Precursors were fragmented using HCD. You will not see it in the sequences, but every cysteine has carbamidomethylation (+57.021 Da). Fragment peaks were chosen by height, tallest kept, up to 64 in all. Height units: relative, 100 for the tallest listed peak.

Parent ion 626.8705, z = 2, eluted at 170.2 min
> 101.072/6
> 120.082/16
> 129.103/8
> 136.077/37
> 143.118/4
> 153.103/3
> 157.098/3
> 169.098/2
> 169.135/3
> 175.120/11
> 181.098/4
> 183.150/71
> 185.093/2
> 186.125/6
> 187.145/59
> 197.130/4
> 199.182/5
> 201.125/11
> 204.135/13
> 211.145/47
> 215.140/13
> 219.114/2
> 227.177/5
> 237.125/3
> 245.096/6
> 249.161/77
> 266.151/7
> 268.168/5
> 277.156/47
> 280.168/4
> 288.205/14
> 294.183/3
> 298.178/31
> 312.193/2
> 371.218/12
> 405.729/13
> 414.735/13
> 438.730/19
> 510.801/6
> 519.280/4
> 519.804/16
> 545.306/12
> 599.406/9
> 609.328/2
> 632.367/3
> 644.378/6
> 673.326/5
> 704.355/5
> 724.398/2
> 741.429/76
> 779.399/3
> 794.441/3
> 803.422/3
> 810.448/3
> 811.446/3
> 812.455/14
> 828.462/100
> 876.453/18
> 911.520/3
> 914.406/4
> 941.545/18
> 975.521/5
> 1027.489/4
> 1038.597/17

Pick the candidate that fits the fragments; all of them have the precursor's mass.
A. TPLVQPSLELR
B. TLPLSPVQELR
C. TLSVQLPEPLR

B = TLPLSPVQELR. How many b and y ions does each candidate match? 4 for A, 13 for B and 5 for C.

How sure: confident
Fragment assignments:
Imm-Q	101.072
int. SP-CO	157.098
y1	175.120
int. LP-CO	183.150
int. SP	185.093
a2	187.145
b2-H2O	197.130
int. LS	201.125
int. LP	211.145
b2	215.140
int. PLS-H2O	280.168
y2	288.205
b3-H2O	294.183
int. PLS	298.178
b3	312.193
y6 2+	371.218
y7-H2O 2+	405.729
y7 2+	414.735
y9-H2O 2+	510.801
y9 2+	519.804
y4	545.306
y5	644.378
y6-NH3	724.398
y6	741.429
y7-H2O	810.448
y7-H2O isotope	811.446
y7	828.462
y8	941.545
y9	1038.597